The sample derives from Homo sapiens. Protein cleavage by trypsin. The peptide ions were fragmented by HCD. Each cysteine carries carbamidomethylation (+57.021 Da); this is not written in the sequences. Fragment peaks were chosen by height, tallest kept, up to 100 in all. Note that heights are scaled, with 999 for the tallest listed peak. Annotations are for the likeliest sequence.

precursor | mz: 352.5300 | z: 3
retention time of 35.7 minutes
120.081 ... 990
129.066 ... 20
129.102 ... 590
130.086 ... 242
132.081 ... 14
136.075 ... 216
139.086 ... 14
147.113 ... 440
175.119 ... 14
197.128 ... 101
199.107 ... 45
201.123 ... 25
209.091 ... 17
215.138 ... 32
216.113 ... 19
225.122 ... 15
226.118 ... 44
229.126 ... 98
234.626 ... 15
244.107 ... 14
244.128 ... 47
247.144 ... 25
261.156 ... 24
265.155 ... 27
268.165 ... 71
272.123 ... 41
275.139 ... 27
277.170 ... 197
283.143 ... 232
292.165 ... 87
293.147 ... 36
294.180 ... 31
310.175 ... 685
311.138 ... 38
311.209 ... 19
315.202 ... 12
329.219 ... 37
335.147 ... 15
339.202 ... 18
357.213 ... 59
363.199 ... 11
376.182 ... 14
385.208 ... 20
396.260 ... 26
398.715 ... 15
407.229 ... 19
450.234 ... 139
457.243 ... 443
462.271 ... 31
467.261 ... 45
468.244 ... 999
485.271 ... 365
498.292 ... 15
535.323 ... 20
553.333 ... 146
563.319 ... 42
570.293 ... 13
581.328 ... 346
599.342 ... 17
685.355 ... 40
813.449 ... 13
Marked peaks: 147.113 = y1 | 310.175 = y2 | 457.243 = y3 | 229.126 = y3^2 | 685.355 = y5 | 813.449 = y6 | 407.229 = y6^2 | 599.342 = b5 | 129.102 = y1-H2O | 130.086 = y1-NH3 | 292.165 = y2-H2O | 293.147 = y2-NH3 | 398.715 = y6-NH3^2 | 225.122 = b2-H2O | 468.244 = b4-H2O | 234.626 = b4-H2O^2 | 581.328 = b5-H2O | 215.138 = a2 | 244.128 = internal KD | 283.143 = internal FY-CO | 311.138 = internal FY | 357.213 = internal IKD | 120.081 = imm. F | 136.075 = imm. Y
Suggested sequence: EIKDIFYK
Estimated confidence: very high
Competing matches: n/a
Modified residues: none
Elemental formula: C51H78N10O14
Monoisotopic mass: 1054.5699 Da
Precursor error: -1.6 ppm
Intensity explained: 76%
Species: Homo sapiens
Measured neutral mass: 1054.568 Da